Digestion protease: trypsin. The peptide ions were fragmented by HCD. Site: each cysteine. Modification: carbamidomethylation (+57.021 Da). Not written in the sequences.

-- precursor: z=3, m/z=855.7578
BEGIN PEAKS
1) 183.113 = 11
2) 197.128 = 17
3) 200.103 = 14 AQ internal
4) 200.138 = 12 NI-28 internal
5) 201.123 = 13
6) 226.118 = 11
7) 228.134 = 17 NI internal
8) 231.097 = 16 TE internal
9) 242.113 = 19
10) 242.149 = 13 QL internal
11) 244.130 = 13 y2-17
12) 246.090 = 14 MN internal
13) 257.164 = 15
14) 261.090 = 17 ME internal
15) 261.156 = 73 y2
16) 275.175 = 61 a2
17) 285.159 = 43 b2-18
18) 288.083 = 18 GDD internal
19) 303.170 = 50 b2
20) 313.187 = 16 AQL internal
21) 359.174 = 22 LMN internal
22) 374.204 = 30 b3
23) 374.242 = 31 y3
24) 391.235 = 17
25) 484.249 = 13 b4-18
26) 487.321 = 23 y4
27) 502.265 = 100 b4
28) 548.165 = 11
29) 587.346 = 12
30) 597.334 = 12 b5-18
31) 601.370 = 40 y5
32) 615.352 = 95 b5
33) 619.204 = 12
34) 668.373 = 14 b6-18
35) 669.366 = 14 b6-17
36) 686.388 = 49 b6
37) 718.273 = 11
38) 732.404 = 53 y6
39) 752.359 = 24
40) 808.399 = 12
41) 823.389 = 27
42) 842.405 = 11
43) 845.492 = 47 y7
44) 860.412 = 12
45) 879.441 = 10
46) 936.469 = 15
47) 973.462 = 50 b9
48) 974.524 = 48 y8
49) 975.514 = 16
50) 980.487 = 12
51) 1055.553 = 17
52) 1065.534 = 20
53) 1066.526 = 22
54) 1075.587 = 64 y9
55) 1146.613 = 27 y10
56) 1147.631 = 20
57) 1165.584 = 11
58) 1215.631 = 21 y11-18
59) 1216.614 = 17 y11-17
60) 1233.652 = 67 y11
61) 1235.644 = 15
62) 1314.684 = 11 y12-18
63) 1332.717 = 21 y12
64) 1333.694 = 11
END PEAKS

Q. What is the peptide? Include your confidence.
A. [Acetyl]-LFAQLAGDDMEVSATELMNILNK - 99%

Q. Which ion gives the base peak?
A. The peak at m/z 502.265 is b4: the first 4 residues (LFAQ), charge 1+.

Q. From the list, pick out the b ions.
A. b2, b3, b4, b5, b6 and b9.

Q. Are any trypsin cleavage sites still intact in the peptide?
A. No missed cleavages.

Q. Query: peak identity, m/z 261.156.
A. For m/z 261.156, the assignment is y2: the last 2 residues (NK), charge 1+.